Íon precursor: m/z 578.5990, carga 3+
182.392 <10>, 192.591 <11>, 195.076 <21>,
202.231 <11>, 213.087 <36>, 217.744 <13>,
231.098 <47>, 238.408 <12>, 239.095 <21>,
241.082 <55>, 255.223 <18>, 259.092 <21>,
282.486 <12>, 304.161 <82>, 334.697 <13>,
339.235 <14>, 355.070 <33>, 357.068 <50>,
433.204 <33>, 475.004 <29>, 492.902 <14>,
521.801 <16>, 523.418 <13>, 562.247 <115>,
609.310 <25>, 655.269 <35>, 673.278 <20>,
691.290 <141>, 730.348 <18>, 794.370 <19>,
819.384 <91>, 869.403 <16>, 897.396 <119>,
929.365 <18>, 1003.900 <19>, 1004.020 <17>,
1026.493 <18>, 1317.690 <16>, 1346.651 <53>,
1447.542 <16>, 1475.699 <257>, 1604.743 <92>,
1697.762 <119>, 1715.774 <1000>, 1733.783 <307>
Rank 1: EEEERLEKEEEER (0.99)
Molecular formula: C69H112N20O32
Theoretical neutral mass: 1732.7752 Da
Error: +0.0 ppm
Share of listed intensity explained: 48%
Backbone bonds with an ion: 10 of 12
Protein match: Eukaryotic translation initiation factor 5B (FUN12, P39730)
Taxon: Saccharomyces cerevisiae
Precursor neutral mass: 1732.775 Da
Residues whose order the peaks leave open: L6-E7, E12-R13
Interpreted peaks: a2+ at 231.098; b2-H2O+ at 241.082; b2+ at 259.092; y2+ at 304.161; y3+ at 433.204; y4+ at 562.247; y9++ at 609.310; b5-H2O+ at 655.269; b5+ at 673.278; y5+ at 691.290; y6+ at 819.384; b7-H2O+ at 897.396; y10+ at 1346.651; y11+ at 1475.699; y12+ at 1604.743; prec+ at 1733.783

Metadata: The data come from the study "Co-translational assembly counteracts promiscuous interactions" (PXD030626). Organism: Saccharomyces cerevisiae. Conditions of this sample: material: affinity pull-down eluate. The peptides result from digestion with trypsin. Instrument used: Orbitrap Fusion Lumos. Note that fragments of known charge are reported as if singly charged.